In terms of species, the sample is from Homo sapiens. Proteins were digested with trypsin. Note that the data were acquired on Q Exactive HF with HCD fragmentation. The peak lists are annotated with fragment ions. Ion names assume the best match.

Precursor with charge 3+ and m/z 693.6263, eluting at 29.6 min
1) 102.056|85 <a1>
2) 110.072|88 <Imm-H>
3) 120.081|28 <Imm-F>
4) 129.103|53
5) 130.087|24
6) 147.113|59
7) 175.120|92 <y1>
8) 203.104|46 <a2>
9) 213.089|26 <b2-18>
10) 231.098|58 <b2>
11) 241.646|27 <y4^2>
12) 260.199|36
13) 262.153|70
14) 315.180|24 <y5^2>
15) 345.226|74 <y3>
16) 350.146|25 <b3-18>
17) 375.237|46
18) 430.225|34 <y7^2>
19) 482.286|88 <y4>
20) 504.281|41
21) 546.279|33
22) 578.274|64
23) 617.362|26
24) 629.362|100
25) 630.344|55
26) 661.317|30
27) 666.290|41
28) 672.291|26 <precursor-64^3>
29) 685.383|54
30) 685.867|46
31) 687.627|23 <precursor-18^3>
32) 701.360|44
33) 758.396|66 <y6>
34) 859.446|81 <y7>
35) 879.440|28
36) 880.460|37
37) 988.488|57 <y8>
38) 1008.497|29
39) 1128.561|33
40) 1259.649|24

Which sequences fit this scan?
ETHM(ox)M(ox)GNEEETEFHGLR
ID confidence: very strong
Also possible: none in contention